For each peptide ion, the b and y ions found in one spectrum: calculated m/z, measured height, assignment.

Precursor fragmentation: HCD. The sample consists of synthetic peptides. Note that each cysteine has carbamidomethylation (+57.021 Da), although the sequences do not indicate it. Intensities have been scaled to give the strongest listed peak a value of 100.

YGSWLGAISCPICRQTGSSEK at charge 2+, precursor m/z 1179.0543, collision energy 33
147.113 15 "y(1)" / 221.092 19 "b(2)"
308.124 47 "b(3)" / 363.187 19 "y(3)"
450.219 14 "y(4)" / 494.203 19 "b(4)"
507.241 25 "y(5)" / 607.287 15 "b(5)"
608.289 23 "y(6)" / 735.346 40 "b(7)"
755.343 14 "y(13)++" / 848.430 19 "b(8)"
875.914 40 "y(16)++" / 892.448 41 "y(8)"
932.456 22 "y(17)++" / 1052.479 47 "y(9)"
1069.012 18 "y(19)++" / 1097.523 23 "y(20)++"
1262.616 100 "y(11)" / 1422.646 24 "y(12)"
1509.678 73 "y(13)" / 1622.762 19 "y(14)"
1750.821 21 "y(16)"

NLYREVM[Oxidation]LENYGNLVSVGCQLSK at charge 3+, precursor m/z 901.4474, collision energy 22
147.113 6 "y(1)" / 228.134 7 "b(2)"
234.145 11 "y(2)" / 518.268 5 "b(8)++"
582.790 7 "b(9)++" / 635.318 8 "y(5)"
639.811 8 "b(10)++" / 692.340 47 "y(6)"
721.343 20 "b(11)++" / 769.885 5 "y(14)++"
775.410 9 "b(6)" / 791.408 20 "y(7)"
806.875 25 "b(13)++" / 863.417 100 "b(14)++"
878.440 86 "y(8)" / 890.949 6 "y(16)++"
912.951 22 "b(15)++" / 922.445 5 "b(7)"
977.508 44 "y(9)" / 1035.529 7 "b(8)"
1090.593 7 "y(10)" / 1164.572 11 "b(9)"
1261.657 12 "y(12)" / 1278.615 9 "b(10)"

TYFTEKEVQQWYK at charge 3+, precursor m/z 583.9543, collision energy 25
147.113 1 "y(1)" / 265.118 15 "b(2)"
310.176 2 "y(2)" / 376.690 1 "y(5)++"
412.187 1 "b(3)" / 426.224 1 "y(6)++"
450.211 1 "b(7)++" / 496.255 3 "y(3)"
499.745 1 "b(8)++" / 513.234 1 "b(4)"
554.793 2 "y(8)++" / 563.774 1 "b(9)++"
619.314 4 "y(9)++" / 624.314 2 "y(4)"
669.838 18 "y(10)++" / 720.843 1 "b(11)++"
743.372 100 "y(11)++" / 752.373 2 "y(5)"
802.375 1 "b(12)++" / 824.904 5 "y(12)++"
851.441 2 "y(6)" / 899.415 1 "b(7)"
1108.579 1 "y(8)" / 1237.621 1 "y(9)"

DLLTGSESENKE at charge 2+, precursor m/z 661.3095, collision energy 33
148.060 7 "y(1)" / 229.118 100 "b(2)"
276.155 16 "y(2)" / 342.202 18 "b(3)"
390.198 21 "y(3)" / 443.250 9 "b(4)"
490.712 1 "y(9)++" / 519.241 6 "y(4)"
547.254 1 "y(10)++" / 606.273 18 "y(5)"
735.316 7 "y(6)" / 822.348 12 "y(7)"
879.369 46 "y(8)" / 980.417 57 "y(9)"
1093.501 15 "y(10)"

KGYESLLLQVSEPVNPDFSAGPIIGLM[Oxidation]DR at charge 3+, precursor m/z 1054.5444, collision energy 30
175.119 33 "y(1)" / 465.758 19 "y(8)++"
607.287 90 "y(5)" / 678.346 19 "b(6)"
720.371 34 "y(6)" / 752.877 61 "y(14)++"
791.430 26 "b(7)" / 809.898 18 "y(15)++"
829.443 10 "b(15)++" / 904.514 37 "b(8)"
907.959 46 "y(17)++" / 930.508 74 "y(8)"
987.529 100 "y(9)" / 1058.566 52 "y(10)"
1145.598 56 "y(11)" / 1218.673 32 "b(11)"
1221.631 20 "b(23)++" / 1292.667 31 "y(12)"
1306.684 26 "b(25)++" / 1347.715 41 "b(12)"
1407.694 17 "y(13)" / 1504.746 57 "y(14)"
1618.789 16 "y(15)" / 1657.880 20 "b(15)"

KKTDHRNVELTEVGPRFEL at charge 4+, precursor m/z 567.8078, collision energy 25
129.102 9 "b(2)++" / 132.102 19 "y(1)"
331.187 9 "y(5)++" / 359.698 9 "y(6)++"
370.200 2 "b(9)+++" / 407.895 3 "b(10)+++"
409.232 9 "y(7)++" / 441.577 8 "b(11)+++"
473.272 6 "b(4)" / 473.753 1 "y(8)++"
484.592 20 "b(12)+++" / 517.614 7 "b(13)+++"
524.277 1 "y(9)++" / 536.622 13 "b(14)+++"
554.797 7 "b(9)++" / 564.314 2 "y(4)"
611.339 19 "b(10)++" / 621.006 1 "b(16)+++"
661.367 35 "y(5)" / 661.862 15 "b(11)++"
670.029 5 "b(17)+++" / 713.043 53 "b(18)+++"
714.043 9 "y(18)+++" / 718.388 55 "y(6)"
726.384 100 "b(12)++" / 766.432 2 "b(6)"
775.918 13 "b(13)++" / 804.429 7 "b(14)++"
817.457 16 "y(7)" / 946.499 4 "y(8)"